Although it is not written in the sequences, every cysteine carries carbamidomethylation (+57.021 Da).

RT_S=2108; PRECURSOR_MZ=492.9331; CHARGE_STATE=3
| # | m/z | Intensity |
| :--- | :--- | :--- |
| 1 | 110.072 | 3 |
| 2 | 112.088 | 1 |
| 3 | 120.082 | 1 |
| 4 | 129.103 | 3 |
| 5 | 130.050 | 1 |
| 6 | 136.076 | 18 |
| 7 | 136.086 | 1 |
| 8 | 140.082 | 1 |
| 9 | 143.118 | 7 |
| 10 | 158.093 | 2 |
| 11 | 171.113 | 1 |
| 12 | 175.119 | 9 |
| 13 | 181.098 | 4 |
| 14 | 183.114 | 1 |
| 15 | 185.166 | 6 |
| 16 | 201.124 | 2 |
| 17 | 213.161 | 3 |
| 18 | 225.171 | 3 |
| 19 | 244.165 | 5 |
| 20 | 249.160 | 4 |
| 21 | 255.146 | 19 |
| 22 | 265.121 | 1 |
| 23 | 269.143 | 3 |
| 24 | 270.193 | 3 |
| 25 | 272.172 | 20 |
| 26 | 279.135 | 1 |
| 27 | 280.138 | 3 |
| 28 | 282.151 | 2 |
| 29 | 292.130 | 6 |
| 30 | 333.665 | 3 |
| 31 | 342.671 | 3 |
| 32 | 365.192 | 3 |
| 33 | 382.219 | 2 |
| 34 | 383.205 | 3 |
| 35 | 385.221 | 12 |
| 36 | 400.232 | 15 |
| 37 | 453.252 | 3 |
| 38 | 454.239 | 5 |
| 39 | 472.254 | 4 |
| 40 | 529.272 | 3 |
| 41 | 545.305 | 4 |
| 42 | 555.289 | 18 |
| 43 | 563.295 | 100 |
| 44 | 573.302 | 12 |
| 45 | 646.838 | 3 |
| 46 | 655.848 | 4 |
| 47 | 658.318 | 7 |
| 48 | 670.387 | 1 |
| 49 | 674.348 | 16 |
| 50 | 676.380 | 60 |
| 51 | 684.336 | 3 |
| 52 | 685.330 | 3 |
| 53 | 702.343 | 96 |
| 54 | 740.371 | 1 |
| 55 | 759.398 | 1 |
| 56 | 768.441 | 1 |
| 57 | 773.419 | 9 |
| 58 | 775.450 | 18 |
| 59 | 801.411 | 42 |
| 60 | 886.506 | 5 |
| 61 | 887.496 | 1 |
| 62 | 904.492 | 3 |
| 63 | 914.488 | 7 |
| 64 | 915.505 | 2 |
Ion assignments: 563.30 -> y4 | 702.34 -> b6 | 676.38 -> y5 | 801.41 -> b7 | 272.17 -> y2 | 255.15 -> y2-NH3 | 775.45 -> y6 | 136.08 -> immonium Y | 555.29 -> b5-H2O | 674.35 -> a6 | 400.23 -> y3 | 385.22 -> b3 | 573.30 -> b5 | 773.42 -> a7 | 175.12 -> y1 | 185.17 -> int. VI-CO | 292.13 -> int. YQ | 454.24 -> b4-H2O | 545.31 -> a5 | 472.25 -> b4 | 383.21 -> y3-NH3 | 270.19 -> b2 | 684.34 -> b6-H2O | 342.67 -> b6-H2O++ | 904.49 -> y7 | 213.16 -> int. VI | 282.15 -> y4++ | 382.22 -> y3-H2O | 158.09 -> y1-NH3 | 112.09 -> immonium R-NH3
Best match: RIDSTEVIYQPR, 99%
Mods: none | Calculated monoisotopic mass: 1475.7732 Da | Explained intensity: 84% | Bonds covered: 10 of 11 | Neutral mass: 1475.777 Da

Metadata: The biological material was derived from Homo sapiens. Fragmentation was carried out by HCD.